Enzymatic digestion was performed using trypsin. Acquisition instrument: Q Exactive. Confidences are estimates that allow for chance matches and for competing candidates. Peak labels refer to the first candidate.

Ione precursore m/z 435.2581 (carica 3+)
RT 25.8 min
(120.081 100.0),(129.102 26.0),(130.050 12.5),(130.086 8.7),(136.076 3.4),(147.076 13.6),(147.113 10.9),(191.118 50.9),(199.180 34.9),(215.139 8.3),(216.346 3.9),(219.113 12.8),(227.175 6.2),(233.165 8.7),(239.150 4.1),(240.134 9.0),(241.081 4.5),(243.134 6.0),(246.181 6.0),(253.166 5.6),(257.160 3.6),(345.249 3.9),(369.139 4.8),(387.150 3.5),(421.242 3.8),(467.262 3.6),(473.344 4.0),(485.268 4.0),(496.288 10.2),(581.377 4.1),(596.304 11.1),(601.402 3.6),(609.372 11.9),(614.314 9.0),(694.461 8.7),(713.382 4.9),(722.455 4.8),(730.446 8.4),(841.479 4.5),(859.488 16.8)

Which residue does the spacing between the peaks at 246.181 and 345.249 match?
Taking the difference yields 99.068, in agreement with valine (V), residue mass 99.068.

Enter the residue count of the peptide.
Peptide length = 11 residues.

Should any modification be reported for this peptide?
No modifications to list.

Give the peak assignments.
147.11: y1
246.18: y2
345.25: y3
473.34: y4
601.40: y5
730.45: y6
859.49: y7
219.11: b2
129.10: y1-H2O
130.09: y1-NH3
841.48: y7-H2O
421.24: y7-H2O^2+
191.12: a2
199.18: internal LI-CO
215.14: internal IE-CO
227.18: internal LI
243.13: internal IE
257.16: internal QK
369.14: internal EEQ-H2O
387.15: internal EEQ
485.27: internal EQKV
120.08: Imm-F

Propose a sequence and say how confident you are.
AFLIEEQKVVK (99%)

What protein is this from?
Ribosomal protein L34e (AA0117_g11508, A0A177DLT0, Alternaria alternata), residues 93 to 103.